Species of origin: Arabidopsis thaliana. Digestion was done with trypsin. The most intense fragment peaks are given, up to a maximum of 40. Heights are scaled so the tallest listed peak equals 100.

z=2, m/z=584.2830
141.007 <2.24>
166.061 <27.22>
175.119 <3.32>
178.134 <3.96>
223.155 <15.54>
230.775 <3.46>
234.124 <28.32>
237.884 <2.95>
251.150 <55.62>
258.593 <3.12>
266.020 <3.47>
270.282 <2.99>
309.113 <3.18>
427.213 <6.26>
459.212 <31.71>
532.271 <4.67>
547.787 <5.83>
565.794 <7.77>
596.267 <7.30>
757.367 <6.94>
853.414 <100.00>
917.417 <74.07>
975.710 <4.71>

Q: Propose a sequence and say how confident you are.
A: IHPSHHHM(+15.99)R
Match confidence: confident

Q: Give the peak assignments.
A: y1 (175.12); a2 (223.16); b2 (251.15); y3 (459.21); y4-CH4SO (532.27); y4 (596.27); y7-CH4SO (853.41); y7 (917.42)